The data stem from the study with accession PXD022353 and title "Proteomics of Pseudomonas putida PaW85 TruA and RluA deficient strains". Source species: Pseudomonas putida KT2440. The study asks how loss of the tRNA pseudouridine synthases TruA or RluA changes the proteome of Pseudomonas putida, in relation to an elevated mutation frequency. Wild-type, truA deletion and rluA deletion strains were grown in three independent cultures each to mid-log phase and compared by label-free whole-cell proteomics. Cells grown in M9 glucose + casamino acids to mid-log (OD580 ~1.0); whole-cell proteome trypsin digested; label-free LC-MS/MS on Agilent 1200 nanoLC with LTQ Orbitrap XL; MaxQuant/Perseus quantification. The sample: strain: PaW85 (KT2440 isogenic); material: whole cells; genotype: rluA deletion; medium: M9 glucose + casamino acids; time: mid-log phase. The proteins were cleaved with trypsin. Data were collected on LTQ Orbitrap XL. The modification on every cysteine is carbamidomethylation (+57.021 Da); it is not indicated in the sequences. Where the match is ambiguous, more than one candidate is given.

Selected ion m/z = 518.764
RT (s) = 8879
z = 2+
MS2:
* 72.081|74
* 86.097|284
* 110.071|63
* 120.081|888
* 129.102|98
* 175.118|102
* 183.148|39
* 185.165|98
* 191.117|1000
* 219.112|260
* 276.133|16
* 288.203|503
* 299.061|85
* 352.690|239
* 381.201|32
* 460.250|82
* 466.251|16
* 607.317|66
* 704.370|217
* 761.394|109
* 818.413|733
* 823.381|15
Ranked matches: {"AFGGPFGDIR": "98%"}
Mods: none
Formula: C48H69N13O13
Neutral mass: 1035.513 Da
Ion assignments: 191.12 = a(2), 120.08 = immonium F, 818.41 = y(8), 288.20 = y(2), 86.10 = immonium L/I, 219.11 = b(2), 352.69 = y(6)++, 704.37 = y(6), 761.39 = y(7), 175.12 = y(1), 460.25 = y(4), 607.32 = y(5), 381.20 = y(7)++, 276.13 = b(3)